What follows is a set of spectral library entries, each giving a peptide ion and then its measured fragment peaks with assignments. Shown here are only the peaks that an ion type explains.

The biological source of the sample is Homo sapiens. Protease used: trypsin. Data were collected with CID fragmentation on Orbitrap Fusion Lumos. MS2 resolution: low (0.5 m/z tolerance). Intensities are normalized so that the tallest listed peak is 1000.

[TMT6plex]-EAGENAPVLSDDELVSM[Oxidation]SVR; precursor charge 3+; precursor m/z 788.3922
361.3 / 192 y3
401.3 / 93 b6++
449.9 / 82 b7++
499.4 / 157 b8++
508.4 / 232 y4
555.9 / 157 b9++
577.4 / 69 y5-H2O
595.4 / 1000 y5
596.4 / 104 y5 iso1
599.5 / 95 b10++
627.4 / 82 y11++
684.0 / 103 y12++
694.5 / 467 y6
730.5 / 176 b5
801.5 / 827 b6
807.5 / 155 y7
826.6 / 135 b14-H2O++
835.5 / 550 b14++
876.0 / 85 b15-H2O++
885.0 / 892 b15++
928.6 / 180 b16++
936.6 / 78 y8
993.2 / 145 b17-H2O++
997.6 / 538 b8
1045.6 / 126 b18++
1051.6 / 106 y9
1086.1 / 301 b19-H2O++
1110.7 / 415 b9
1166.6 / 127 y10
1197.7 / 75 b10
1253.7 / 240 y11
1366.8 / 74 y12
1769.0 / 73 b15
Chance of being right: 99%

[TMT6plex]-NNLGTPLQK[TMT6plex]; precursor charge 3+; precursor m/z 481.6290
252.7 / 49 y2++
357.8 / 965 y4++
365.2 / 91 b5++
376.3 / 244 y1
377.3 / 26 y1 iso1
404.8 / 351 b6-H2O++
408.4 / 30 y5++
413.8 / 61 b6++
458.4 / 20 b2
461.3 / 238 b7-H2O++
470.1 / 415 b7++
475.7 / 1000 prec-H2O+++
504.4 / 315 y2
505.4 / 23 y2 iso1
525.4 / 159 b8-H2O++
534.4 / 86 b8++
571.4 / 38 b3
617.5 / 149 y3
628.4 / 44 b4
714.6 / 78 y4
729.5 / 535 b5
730.5 / 47 b5 iso1
Chance of being right: 99%